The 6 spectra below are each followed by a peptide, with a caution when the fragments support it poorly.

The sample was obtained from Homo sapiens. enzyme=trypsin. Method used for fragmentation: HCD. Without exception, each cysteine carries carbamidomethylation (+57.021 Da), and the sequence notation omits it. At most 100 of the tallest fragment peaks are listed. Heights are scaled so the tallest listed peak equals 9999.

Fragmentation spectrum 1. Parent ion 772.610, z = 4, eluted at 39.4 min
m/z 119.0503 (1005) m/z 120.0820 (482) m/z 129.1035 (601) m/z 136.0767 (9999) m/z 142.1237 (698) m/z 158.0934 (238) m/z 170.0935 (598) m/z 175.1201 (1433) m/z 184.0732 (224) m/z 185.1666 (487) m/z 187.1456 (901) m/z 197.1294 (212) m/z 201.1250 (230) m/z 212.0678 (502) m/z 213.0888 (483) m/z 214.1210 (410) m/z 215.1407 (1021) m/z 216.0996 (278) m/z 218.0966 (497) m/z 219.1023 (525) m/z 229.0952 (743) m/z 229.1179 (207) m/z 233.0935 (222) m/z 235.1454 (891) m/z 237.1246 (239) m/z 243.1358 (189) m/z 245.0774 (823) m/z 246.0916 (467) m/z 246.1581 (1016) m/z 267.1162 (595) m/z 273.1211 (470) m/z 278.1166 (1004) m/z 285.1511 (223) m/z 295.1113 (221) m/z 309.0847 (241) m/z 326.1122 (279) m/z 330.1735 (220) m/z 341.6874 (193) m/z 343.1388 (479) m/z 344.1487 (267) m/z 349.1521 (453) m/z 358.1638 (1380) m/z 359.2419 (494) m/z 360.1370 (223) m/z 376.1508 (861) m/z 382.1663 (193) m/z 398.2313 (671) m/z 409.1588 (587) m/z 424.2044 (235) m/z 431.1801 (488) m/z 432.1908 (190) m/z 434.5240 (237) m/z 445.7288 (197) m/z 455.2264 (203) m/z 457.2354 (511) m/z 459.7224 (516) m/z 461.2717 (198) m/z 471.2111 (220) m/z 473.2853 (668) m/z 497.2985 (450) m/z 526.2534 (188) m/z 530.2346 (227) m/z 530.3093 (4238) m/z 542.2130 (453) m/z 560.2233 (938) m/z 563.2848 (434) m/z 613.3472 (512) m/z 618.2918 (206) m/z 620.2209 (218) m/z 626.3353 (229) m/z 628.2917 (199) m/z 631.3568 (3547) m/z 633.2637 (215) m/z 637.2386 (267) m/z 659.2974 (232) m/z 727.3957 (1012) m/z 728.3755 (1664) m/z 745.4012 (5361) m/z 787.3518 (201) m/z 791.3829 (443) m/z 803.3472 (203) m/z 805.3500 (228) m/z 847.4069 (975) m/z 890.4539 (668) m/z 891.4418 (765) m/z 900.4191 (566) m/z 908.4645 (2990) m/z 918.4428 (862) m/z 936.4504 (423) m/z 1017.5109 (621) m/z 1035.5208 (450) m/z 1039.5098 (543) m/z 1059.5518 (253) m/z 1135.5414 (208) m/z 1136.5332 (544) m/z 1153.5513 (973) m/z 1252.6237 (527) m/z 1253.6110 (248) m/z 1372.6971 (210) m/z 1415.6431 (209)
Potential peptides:
1. ITYGQGSGTAVYNNN[Deamidated]MYVNMYNTGNIAR [very low]
2. ITYGQGSGTAVYNN[Deamidated]NMYVNMYNTGNIAR [very low]
3. ITYGQGSGTAVYN[Deamidated]NNMYVNMYNTGNIAR [very low]
The site of the modification is ambiguous.
Species: Homo sapiens
Assignments (top candidate): 175.1201 y1+ +R | 246.1581 y2+ +A | 359.2419 y3+ +I | 473.2853 y4+ +N | 530.3093 y5+ +G | 631.3568 y6+ +T | 745.4012 y7+ +N | 908.4645 y8+ +Y | 1039.5098 y9+ +M | 1153.5513 y10+ +N | 1252.6237 y11+ +V | 215.1407 b2+ +IT | 563.2848 b5+ +YGQ | 936.4504 b10+ | 1035.5208 b11+ +V | 158.0934 y1-NH3+ | 613.3472 y6-H2O+ | 727.3957 y7-H2O+ | 728.3755 y7-NH3+ | 890.4539 y8-H2O+ | 891.4418 y8-NH3+ | 445.7288 y8-H2O++ | 1135.5414 y10-H2O+ | 1136.5332 y10-NH3+ | 197.1294 b2-H2O+ | 847.4069 b9-H2O+ | 918.4428 b10-H2O+ | 1017.5109 b11-H2O+ | 187.1456 a2+ | 214.1210 int(VN) | 216.0996 int(NT) | 218.0966 int(NM-CO) | 229.0952 int(NN) | 246.0916 int(NM) | 267.1162 int(MY-CO) | 273.1211 int(QGS) | 278.1166 int(YN) | 295.1113 int(MY) | 349.1521 int(YGQ) | 409.1588 int(NMY) | 136.0767 imm(Y)

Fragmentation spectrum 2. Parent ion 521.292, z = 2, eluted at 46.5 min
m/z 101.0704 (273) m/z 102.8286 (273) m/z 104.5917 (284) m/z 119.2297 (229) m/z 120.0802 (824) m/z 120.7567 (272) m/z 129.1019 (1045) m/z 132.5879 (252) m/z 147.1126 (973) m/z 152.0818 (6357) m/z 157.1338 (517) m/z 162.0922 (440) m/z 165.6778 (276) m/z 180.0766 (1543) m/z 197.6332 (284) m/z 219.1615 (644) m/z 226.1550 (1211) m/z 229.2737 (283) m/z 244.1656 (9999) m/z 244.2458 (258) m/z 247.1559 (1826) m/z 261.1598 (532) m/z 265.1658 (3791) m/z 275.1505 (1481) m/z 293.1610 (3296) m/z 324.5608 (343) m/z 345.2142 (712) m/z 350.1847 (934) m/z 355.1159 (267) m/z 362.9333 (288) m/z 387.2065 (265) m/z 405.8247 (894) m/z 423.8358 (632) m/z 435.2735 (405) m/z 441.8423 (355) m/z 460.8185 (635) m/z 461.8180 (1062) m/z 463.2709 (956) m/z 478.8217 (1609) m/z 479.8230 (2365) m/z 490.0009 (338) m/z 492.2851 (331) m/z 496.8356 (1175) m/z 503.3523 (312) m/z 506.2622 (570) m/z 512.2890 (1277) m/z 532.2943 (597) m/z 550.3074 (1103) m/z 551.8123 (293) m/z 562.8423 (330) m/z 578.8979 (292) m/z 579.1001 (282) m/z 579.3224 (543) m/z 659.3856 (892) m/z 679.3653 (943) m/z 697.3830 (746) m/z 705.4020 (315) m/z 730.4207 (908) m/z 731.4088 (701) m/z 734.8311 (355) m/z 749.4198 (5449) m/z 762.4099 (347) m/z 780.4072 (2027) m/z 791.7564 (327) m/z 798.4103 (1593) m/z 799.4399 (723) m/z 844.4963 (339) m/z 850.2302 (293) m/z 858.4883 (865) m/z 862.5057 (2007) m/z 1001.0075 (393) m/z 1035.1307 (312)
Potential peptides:
1. [Acetyl]-HIGISFTPK [high]
Species: Homo sapiens | Stretches of unproven order: none
Assignments: 147.1126 y1+ +K | 244.1656 y2+ +P | 345.2142 y3+ +T | 492.2851 y4+ +F | 579.3224 y5+ +S | 749.4198 y7+ +GI | 862.5057 y8+ +I | 180.0766 b1+ +[Acetyl]-H | 293.1610 b2+ +I | 350.1847 b3+ +G | 463.2709 b4+ +I | 550.3074 b5+ +S | 798.4103 b7+ +FT | 129.1019 y1-H2O+ | 226.1550 y2-H2O+ | 731.4088 y7-H2O+ | 844.4963 y8-H2O+ | 275.1505 b2-H2O+ | 532.2943 b5-H2O+ | 679.3653 b6-H2O+ | 780.4072 b7-H2O+ | 152.0818 a1+ | 265.1658 a2+ | 435.2735 a4+ | 512.2890 precursor-H2O++ | 120.0802 imm(F)

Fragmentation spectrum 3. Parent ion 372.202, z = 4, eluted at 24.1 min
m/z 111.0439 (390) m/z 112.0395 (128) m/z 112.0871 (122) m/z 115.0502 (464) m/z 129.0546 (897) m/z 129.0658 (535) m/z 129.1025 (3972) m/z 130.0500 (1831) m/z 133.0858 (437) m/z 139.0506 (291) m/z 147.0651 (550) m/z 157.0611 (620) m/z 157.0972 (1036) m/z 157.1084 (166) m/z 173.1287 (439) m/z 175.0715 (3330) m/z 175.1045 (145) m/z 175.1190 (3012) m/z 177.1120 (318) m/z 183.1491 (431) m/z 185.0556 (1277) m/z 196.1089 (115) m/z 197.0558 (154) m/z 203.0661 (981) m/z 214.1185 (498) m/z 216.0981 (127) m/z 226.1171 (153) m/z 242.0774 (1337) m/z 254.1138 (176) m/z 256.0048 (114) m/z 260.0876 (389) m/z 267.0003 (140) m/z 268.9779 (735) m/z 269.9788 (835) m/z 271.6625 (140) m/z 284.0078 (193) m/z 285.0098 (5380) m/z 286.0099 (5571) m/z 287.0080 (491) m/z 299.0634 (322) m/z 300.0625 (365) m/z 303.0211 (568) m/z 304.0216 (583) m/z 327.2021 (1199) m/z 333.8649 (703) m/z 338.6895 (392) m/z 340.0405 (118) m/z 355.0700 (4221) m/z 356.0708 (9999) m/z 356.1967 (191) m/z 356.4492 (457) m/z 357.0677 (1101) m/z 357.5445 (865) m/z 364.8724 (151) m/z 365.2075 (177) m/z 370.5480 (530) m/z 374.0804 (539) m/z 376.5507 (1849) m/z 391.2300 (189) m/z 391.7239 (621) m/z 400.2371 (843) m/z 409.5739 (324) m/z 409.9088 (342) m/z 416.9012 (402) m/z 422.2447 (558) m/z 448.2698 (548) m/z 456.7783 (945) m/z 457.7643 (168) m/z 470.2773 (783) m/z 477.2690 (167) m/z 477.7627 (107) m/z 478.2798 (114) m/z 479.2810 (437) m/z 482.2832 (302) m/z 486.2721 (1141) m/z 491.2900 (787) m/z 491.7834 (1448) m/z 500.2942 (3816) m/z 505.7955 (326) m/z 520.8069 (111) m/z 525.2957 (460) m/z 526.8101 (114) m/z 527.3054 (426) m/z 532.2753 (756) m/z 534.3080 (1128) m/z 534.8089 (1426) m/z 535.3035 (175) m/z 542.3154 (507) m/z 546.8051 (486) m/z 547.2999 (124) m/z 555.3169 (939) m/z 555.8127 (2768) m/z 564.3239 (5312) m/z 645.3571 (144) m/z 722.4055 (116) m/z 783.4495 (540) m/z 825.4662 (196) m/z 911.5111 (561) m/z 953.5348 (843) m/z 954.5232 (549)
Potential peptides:
1. DSGVGASLTRPNRR [high]
Species: Homo sapiens | Stretches of unproven order: D1-S2, T9-R10, P11-R13
Assignments: 175.1190 y1+ +R | 542.3154 y4+ +PNR | 271.6625 y4++ | 400.2371 y6++ +TR | 456.7783 y7++ +L | 500.2942 y8++ +S | 333.8649 y8+++ | 357.5445 y9+++ +A | 564.3239 y10++ +G | 376.5507 y10+++ | 409.5739 y11+++ +V | 203.0661 b2+ +DS | 260.0876 b3+ +G | 157.1084 y1-H2O+ | 391.2300 y6-H2O++ | 391.7239 y6-NH3++ | 448.2698 y7-NH3++ | 491.2900 y8-H2O++ | 491.7834 y8-NH3++ | 526.8101 y9-H2O++ | 555.3169 y10-H2O++ | 555.8127 y10-NH3++ | 185.0556 b2-H2O+ | 242.0774 b3-H2O+ | 175.0715 a2+ | 214.1185 int(GVG) | 216.0981 int(GAS) | 112.0871 imm(R-NH3) | 409.9088 y11+++ isotope

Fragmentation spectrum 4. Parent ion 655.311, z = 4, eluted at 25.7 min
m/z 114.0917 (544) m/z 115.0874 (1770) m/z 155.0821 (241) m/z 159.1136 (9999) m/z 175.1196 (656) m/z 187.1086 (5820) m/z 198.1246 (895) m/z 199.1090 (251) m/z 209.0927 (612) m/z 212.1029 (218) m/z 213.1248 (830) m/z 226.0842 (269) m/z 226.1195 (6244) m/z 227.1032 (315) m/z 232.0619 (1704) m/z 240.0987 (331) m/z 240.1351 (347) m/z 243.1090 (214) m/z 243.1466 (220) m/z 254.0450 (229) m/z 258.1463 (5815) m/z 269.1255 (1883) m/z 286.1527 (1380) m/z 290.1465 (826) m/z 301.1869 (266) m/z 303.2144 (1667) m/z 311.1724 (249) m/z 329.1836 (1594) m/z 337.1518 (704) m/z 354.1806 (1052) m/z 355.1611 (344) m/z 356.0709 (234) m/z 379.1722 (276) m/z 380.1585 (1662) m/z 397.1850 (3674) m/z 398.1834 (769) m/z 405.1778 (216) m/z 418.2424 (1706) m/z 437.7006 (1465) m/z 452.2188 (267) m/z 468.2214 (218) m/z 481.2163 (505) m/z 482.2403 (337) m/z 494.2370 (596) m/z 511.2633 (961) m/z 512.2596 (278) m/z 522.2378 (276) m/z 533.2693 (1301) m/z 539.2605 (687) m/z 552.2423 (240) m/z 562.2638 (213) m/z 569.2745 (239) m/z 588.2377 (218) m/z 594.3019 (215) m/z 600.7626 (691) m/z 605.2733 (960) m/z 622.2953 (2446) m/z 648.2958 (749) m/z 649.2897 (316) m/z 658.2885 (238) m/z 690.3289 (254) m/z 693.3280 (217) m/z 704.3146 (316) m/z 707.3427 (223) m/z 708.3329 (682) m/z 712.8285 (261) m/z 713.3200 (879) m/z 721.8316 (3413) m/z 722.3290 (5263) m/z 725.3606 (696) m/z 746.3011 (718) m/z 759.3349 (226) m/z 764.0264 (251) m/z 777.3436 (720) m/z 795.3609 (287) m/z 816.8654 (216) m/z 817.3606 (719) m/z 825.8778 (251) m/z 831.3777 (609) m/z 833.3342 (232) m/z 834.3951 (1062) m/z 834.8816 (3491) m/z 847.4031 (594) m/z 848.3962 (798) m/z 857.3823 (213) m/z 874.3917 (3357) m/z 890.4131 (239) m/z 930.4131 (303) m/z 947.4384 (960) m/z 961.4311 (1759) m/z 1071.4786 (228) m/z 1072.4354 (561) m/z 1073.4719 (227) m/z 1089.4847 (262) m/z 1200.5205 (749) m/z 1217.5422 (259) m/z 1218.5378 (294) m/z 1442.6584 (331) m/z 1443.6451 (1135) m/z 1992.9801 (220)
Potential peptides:
1. SVAAPGNQPQPQPQ[Deamidated]QQSPEDDDRK [low]
2. SVAAPGNQPQPQ[Deamidated]PQQQSPEDDDRK [very low]
3. SVAAPGNQPQPQPQQ[Deamidated]QSPEDDDRK [very low]
4. SVAAPGNQPQ[Deamidated]PQPQQQSPEDDDRK [very low]
The site of the modification is ambiguous.
Species: Homo sapiens
Assignments (top candidate): 303.2144 y2+ +RK | 418.2424 y3+ +D | 533.2693 y4+ +D | 648.2958 y5+ +D | 777.3436 y6+ +E | 874.3917 y7+ +P | 437.7006 y7++ | 961.4311 y8+ +S | 481.2163 y8++ | 1089.4847 y9+ +Q | 1217.5422 y10+ +Q | 1443.6451 y12+ +PQ[Deamidated] | 722.3290 y12++ | 834.8816 y14++ +PQ | 947.4384 y16++ +PQ | 764.0264 y20+++ | 187.1086 b2+ +SV | 258.1463 b3+ +A | 329.1836 b4+ +A | 725.3606 b8+ | 759.3349 y6-H2O+ | 1071.4786 y9-H2O+ | 1200.5205 y10-NH3+ | 600.7626 y10-NH3++ | 713.3200 y12-H2O++ | 825.8778 y14-H2O++ | 240.1351 b3-H2O+ | 311.1724 b4-H2O+ | 707.3427 b8-H2O+ | 708.3329 b8-NH3+ | 159.1136 a2+ | 301.1869 a4+ | 155.0821 int(PG) | 198.1246 int(QP-CO) | 199.1090 int(PQ[Deamidated]-CO) | 226.1195 int(QP) | 227.1032 int(PQ[Deamidated]) | 243.1090 int(NQ) | 269.1255 int(PGN) | 354.1806 int(QPQ) | 355.1611 int(QPQ[Deamidated]) | 397.1850 int(PGNQ) | 452.2188 int(PQPQ[Deamidated]) | 468.2214 int(NQPQ) | 494.2370 int(PGNQP) | 622.2953 int(PGNQPQ) | 1218.5378 y10+ isotope

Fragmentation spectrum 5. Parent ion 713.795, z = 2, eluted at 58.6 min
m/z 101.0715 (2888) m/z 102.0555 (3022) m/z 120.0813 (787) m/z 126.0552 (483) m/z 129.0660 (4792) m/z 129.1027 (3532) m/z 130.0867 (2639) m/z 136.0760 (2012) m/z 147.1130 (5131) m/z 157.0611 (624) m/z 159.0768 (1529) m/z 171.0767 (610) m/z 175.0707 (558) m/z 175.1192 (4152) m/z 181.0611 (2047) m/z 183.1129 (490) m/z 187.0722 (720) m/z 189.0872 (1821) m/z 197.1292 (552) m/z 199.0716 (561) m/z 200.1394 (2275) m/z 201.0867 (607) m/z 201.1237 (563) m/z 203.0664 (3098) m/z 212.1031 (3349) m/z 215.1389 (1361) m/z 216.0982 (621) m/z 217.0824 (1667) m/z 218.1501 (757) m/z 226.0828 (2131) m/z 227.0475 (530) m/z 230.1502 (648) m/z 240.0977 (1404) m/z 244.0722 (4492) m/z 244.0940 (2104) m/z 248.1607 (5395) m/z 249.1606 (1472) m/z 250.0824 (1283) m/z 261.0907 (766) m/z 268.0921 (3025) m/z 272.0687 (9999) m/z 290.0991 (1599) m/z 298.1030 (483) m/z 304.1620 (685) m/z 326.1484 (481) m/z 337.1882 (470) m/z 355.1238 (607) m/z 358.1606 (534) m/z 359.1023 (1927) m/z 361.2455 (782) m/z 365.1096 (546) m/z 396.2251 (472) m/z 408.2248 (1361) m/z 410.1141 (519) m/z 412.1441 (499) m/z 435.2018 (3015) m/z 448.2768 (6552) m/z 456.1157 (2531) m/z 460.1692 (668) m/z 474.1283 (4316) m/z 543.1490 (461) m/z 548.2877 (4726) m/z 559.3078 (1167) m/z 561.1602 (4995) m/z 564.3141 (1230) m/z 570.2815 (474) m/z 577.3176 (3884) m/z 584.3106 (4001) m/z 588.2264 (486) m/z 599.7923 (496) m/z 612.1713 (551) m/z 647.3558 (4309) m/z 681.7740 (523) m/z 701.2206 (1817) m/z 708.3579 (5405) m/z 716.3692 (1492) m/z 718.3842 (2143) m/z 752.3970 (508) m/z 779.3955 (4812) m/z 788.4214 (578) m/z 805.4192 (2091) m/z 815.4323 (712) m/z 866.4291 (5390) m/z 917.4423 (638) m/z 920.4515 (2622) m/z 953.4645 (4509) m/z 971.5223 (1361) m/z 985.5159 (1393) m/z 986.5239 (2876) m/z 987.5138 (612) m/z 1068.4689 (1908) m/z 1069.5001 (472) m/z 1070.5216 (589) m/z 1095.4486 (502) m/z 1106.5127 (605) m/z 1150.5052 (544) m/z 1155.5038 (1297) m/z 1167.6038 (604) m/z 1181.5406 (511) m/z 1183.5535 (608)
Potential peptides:
1. [Gln->pyro-Glu]-QCSDSSAMESLTK [high]
Species: Homo sapiens | Stretches of unproven order: Q1-C2
Assignments: 147.1130 y1+ +K | 248.1607 y2+ +T | 361.2455 y3+ +L | 448.2768 y4+ +S | 577.3176 y5+ +E | 708.3579 y6+ +M | 779.3955 y7+ +A | 866.4291 y8+ +S | 953.4645 y9+ +S | 1155.5038 y11+ +SD | 272.0687 b2+ +[Gln->pyro-Glu]-QC | 359.1023 b3+ +S | 474.1283 b4+ +D | 561.1602 b5+ +S | 129.1027 y1-H2O+ | 130.0867 y1-NH3+ | 230.1502 y2-H2O+ | 559.3078 y5-H2O+ | 456.1157 b4-H2O+ | 543.1490 b5-H2O+ | 701.2206 b7-H2O+ | 244.0722 a2+ | 157.0611 int(SS-H2O) | 159.0768 int(SA) | 175.0707 int(SS) | 183.1129 int(SL-H2O) | 189.0872 int(ES-CO) | 197.1292 int(LT-H2O) | 199.0716 int(ES-H2O) | 201.1237 int(SL) | 203.0664 int(SD) | 215.1389 int(LT) | 217.0824 int(ES) | 261.0907 int(ME) | 290.0991 int(SDS) | 101.0715 imm(Q) | 102.0555 imm(E)

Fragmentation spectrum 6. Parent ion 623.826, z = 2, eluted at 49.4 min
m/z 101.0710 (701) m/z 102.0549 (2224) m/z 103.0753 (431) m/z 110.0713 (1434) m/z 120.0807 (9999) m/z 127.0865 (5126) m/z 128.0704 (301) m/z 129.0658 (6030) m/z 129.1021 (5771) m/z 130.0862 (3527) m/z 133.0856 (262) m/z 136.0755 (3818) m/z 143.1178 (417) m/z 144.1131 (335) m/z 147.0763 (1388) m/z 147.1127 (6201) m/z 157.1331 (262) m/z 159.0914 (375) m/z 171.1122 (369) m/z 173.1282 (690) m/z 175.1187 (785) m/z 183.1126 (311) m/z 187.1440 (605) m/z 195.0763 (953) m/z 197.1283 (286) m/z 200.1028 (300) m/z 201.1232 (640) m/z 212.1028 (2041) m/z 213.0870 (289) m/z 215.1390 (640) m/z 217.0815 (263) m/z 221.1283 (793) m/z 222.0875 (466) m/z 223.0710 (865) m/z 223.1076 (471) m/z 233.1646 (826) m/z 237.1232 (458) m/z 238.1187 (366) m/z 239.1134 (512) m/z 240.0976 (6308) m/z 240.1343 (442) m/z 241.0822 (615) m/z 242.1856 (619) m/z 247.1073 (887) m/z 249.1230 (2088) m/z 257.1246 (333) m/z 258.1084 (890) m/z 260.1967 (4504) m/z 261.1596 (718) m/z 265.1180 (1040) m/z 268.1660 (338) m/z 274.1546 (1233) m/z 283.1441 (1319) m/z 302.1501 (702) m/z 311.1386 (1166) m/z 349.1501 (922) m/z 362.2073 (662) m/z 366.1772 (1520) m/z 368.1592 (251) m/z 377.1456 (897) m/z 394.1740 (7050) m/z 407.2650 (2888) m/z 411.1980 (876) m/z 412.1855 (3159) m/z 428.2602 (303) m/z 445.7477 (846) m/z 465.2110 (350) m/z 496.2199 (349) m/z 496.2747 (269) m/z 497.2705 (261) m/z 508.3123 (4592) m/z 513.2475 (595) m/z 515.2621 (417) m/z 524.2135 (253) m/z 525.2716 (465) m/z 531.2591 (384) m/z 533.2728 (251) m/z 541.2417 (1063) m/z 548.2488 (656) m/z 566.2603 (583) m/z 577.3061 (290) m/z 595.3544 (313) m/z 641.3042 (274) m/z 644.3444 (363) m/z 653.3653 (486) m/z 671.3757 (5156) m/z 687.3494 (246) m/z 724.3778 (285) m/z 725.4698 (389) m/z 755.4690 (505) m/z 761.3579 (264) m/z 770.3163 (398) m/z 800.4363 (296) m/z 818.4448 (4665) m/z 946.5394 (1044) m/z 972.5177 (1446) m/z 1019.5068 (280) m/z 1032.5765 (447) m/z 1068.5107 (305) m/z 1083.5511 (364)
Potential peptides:
1. EQK[Carbamyl]FYTFLK [high]
Species: Homo sapiens | Stretches of unproven order: E1-Q2
Assignments: 147.1127 y1+ +K | 260.1967 y2+ +L | 407.2650 y3+ +F | 508.3123 y4+ +T | 671.3757 y5+ +Y | 818.4448 y6+ +F | 258.1084 b2+ +EQ | 129.1021 y1-H2O+ | 130.0862 y1-NH3+ | 242.1856 y2-H2O+ | 653.3653 y5-H2O+ | 800.4363 y6-H2O+ | 972.5177 y7-NH3+ | 240.0976 b2-H2O+ | 241.0822 b2-NH3+ | 411.1980 b3-H2O+ | 412.1855 b3-NH3+ | 102.0549 a1+ | 221.1283 int(TF-CO) | 233.1646 int(FL-CO) | 237.1232 int(YT-CO) | 247.1073 int(YT-H2O) | 249.1230 int(TF) | 261.1596 int(FL) | 265.1180 int(YT) | 283.1441 int(FY-CO) | 311.1386 int(FY) | 362.2073 int(TFL) | 525.2716 int(YTFL) | 101.0710 imm(Q) | 120.0807 imm(F) | 136.0755 imm(Y)